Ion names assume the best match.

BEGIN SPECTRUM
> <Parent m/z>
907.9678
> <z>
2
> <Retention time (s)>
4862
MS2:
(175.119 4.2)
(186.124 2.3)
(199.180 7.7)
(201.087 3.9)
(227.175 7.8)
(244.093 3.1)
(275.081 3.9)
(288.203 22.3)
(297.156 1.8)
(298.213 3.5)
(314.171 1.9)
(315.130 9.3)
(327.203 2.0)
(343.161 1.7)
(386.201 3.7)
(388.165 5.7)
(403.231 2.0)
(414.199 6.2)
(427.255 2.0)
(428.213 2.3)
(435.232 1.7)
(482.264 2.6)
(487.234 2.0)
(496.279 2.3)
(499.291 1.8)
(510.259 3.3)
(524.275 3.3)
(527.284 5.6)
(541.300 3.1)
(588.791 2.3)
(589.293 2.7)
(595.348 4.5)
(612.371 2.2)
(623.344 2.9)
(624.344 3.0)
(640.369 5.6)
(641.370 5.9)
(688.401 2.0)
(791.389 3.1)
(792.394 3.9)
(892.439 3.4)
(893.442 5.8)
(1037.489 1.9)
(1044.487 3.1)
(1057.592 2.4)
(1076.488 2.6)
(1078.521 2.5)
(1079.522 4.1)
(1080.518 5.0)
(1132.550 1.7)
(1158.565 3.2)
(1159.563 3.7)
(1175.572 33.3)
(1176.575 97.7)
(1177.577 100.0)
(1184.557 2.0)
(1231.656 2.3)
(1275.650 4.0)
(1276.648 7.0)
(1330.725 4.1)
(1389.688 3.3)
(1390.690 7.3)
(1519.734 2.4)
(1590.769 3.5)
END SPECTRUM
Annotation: 175.119 = y1 +R, 288.203 = y2 +I, 403.231 = y3 +D, 791.389 = y7, 892.439 = y8 +T, 1078.521 = y9 +W, 1175.572 = y10 +P, 227.175 = b2 +LL, 298.213 = b3 +A, 427.255 = b4 +E, 541.300 = b5 +N, 640.369 = b6 +V, 386.201 = y3-NH3, 524.275 = b5-NH3, 623.344 = b6-NH3, 199.180 = a2, 612.371 = a6, 314.171 = int. LAE, 315.130 = int. AEN, 343.161 = int. ENV, 414.199 = int. AENV, 428.213 = int. LAEN
Potential peptides:
  LLAENVPWTSTAEDIR 99%
Modified residues: none; Molecular formula: C80H127N21O27; Mass error: +0.0 ppm; Intensity explained: 29%; Cleavages seen: 11 of 15; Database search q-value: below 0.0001; Observed mass: 1813.921 Da

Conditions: The sample was prepared from Lathyrus oleraceus. enzyme=trypsin. Data acquired on Orbitrap Eclipse.